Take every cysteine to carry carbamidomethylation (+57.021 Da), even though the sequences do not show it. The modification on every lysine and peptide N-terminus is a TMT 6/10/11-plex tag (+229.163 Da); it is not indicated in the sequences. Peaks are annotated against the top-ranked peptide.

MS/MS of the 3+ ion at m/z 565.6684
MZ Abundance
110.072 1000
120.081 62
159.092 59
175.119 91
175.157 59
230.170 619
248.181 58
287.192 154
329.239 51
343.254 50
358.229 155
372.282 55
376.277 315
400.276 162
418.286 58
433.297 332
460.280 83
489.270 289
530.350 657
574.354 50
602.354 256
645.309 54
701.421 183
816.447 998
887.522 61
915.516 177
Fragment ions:
mz,ion
376.277,y1
433.297,y2
530.350,y3
358.229,b1
489.270,b2
602.354,b3
701.421,b4
816.447,b5
915.516,b6
574.354,a3
887.522,a6
110.072,imm H
230.170,intact tag
Sequences that fit:
  QMIVDVLHPGK, 99%
Bonds covered: 9 of 10
Source protein: 40S ribosomal protein S24 (rps24, B7ZD34)
Position in protein: 22-32
Neutral mass: 1693.983 Da

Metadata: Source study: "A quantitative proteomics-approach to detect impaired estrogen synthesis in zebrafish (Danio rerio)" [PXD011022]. The material is from Danio rerio. Conditions of this sample: material: testis; time: 21 days exposure. The peptides result from digestion with trypsin. Measurements were performed with Q Exactive as the instrument.